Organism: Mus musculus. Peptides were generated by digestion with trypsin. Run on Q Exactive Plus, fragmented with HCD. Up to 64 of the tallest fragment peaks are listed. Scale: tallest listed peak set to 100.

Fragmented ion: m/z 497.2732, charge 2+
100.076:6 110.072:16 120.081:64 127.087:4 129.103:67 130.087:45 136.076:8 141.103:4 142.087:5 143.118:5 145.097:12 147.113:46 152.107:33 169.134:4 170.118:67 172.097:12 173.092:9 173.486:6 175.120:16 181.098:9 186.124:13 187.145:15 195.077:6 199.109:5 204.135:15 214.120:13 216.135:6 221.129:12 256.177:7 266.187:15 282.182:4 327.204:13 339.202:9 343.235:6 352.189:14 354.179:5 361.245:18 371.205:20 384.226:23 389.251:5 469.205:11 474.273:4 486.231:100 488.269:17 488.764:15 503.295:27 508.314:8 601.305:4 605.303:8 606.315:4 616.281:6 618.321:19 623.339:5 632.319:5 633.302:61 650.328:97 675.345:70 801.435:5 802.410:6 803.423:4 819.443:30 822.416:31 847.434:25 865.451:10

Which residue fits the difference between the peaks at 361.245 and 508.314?
The spacing comes out at 147.069. That corresponds to phenylalanine (F), residue mass 147.068.

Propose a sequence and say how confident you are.
RVDDFK(hib)K
ID confidence: 90%
Close rivals: none in contention

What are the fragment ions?
| m/z | ion |
|---|---|
| 486.23 | b4 |
| 129.10 | y1-H2O |
| 120.08 | imm F |
| 633.30 | b5 |
| 147.11 | y1 |
| 130.09 | y1-NH3 |
| 819.44 | a6 |
| 847.43 | b6 |
| 371.21 | b3 |
| 361.25 | y2 |
| 488.27 | p-H2O++ |
| 488.76 | p-NH3++ |
| 469.21 | b4-NH3 |
| 605.30 | a5 |
| 508.31 | y3 |
| 256.18 | b2 |
| 343.24 | y2-H2O |
| 623.34 | y4 |
| 354.18 | b3-NH3 |
| 606.32 | y4-NH3 |

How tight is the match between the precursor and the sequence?
The calculated m/z is 497.2718, so the error is +2.8 ppm.

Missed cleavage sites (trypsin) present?
Missed cleavage count: 1; located after R1.